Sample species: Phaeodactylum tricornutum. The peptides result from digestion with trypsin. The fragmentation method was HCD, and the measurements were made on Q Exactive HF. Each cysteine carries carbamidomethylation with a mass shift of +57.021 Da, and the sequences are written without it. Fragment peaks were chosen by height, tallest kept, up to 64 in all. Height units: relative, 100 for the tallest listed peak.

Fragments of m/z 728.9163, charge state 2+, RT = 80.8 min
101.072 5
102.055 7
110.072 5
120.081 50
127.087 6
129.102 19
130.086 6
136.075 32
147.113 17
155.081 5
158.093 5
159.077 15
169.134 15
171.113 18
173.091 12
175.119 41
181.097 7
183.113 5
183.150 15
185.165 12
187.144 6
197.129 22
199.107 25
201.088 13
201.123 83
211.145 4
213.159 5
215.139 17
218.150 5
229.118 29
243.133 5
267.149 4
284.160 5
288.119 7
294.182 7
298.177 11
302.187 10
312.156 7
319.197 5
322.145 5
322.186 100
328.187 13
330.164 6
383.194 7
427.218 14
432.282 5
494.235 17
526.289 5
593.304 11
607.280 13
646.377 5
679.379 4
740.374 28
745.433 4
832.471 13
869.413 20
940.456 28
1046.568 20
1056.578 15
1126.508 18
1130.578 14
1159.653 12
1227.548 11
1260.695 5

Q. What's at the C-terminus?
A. K, that is, lysine.

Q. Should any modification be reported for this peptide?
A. No modifications to list.

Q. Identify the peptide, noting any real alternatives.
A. VPTIDVSVVDLTAK
Probability correct: 0.99
Other candidates: nothing close

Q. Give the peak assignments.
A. y1-H2O (129.102) | y1-NH3 (130.086) | y1 (147.113) | a2 (169.134) | b2 (197.129) | y2-NH3 (201.123) | y2 (218.150) | b3 (298.177) | y3 (319.197) | internal IDV (328.187) | internal PTID (427.218) | y4 (432.282) | b5 (526.289) | y6 (646.377) | y13^2 (679.379) | y7 (745.433) | y8 (832.471) | y10 (1046.568) | y11 (1159.653) | y12 (1260.695)
Likely co-fragmented peptide: DLTGEAEFVGDFR/2 at m/z 728.34, with y1 (175.119) | b2 (229.118) | y2 (322.186) | b3 (330.164) | y4 (494.235) | y5 (593.304) | y6 (740.374) | y7 (869.413) | y8 (940.456) | y10 (1126.508)